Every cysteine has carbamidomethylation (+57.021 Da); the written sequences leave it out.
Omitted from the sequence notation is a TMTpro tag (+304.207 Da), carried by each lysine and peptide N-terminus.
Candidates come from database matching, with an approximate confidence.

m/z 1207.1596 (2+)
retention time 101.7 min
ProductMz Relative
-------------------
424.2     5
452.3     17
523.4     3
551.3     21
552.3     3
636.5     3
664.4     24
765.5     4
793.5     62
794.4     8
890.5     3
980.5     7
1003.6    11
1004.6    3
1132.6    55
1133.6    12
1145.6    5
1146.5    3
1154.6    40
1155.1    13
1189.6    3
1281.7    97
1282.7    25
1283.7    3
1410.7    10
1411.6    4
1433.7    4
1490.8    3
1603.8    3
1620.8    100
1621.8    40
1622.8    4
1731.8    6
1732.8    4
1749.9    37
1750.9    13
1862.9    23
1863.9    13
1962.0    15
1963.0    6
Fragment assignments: a1 (424.2), b1 (452.3), a2 (523.4), b2 (551.3), b2 13C (552.3), a3 (636.5), b3 (664.4), a4 (765.5), b4 (793.5), b4 13C (794.4), b5 (890.5), y9 (980.5), b6 (1003.6), b6 13C (1004.6), b7 (1132.6), b7 13C (1133.6), y12 (1281.7), y12 13C (1282.7), y13 (1410.7), y13 13C (1411.6), b10 (1433.7), b11 (1490.8), y15-NH3 (1603.8), y15 (1620.8), y15 13C (1621.8), y16-H2O (1731.8), y16 (1749.9), y16 13C (1750.9), y17 (1862.9), y17 13C (1863.9), y18 (1962.0), y18 13C (1963.0)
Candidate peptides:
1) FVIEPLEPGFGYTLGNSLR [very high, 99%]
PTMs: only the fixed ones
Chemical formula: C107[13C]7H174N24[15N]2O31
Explained intensity: 89%
Backbone bonds with an ion: 9 of 18
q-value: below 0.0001
Organism: Streptomyces formicae
Stretches of unproven order: P8-F10, Y12-R19

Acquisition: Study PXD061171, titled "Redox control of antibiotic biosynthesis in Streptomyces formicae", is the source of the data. The biological material was derived from Streptomyces formicae. Conditions of this sample: material: whole-cell biomass; medium: SFM agar; time: 5 days growth. Proteins were cut into peptides with trypsin. MS instrument: Orbitrap Eclipse | fragmentation: CID. Expect fragment mass errors of up to 0.5 m/z.